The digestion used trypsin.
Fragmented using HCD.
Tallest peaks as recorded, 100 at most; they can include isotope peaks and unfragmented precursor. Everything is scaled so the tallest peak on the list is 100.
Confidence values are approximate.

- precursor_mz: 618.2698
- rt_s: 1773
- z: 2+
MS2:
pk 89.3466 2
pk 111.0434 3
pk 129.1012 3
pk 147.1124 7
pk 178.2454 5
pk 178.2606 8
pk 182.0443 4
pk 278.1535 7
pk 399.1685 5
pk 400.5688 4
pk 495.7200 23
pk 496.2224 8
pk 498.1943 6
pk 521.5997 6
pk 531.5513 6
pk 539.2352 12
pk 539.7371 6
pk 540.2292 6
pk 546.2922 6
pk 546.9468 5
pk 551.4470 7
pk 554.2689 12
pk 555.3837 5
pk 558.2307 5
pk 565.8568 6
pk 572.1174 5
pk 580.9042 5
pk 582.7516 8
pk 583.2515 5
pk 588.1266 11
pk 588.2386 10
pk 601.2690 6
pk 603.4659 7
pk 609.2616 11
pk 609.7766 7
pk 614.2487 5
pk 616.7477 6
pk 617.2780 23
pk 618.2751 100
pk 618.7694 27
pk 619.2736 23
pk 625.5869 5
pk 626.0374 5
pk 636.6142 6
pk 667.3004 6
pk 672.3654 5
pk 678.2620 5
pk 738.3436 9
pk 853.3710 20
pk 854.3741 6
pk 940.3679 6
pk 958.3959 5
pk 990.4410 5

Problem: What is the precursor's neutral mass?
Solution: 1234.525 Da = 2 × (m/z − 1.00728).

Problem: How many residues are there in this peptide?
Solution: Its length is 12 residues.

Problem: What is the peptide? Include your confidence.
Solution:
- ASSHDASNTSMK (0.99)

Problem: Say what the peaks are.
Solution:
y1-H2O: 129.1012
y1: 147.1124
y2: 278.1535
y9²⁺: 495.7200
y9²⁺+i: 496.2224
b5: 498.1943
y10²⁺: 539.2352
y10²⁺+i: 539.7371
y11²⁺: 582.7516
y11²⁺+i: 583.2515
prec-H2O²⁺: 609.2616
y6: 667.3004
y7: 738.3436
y8: 853.3710
y8+i: 854.3741
b10-H2O: 940.3679
b10: 958.3959
y9: 990.4410

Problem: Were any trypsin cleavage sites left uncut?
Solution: None.

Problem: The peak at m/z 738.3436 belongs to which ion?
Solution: m/z 738.3436 represents y7, namely the last 7 residues (ASNTSMK), charge 1+.

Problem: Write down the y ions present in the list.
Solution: y1, y2, y6, y7, y8, y9, y10 and y11.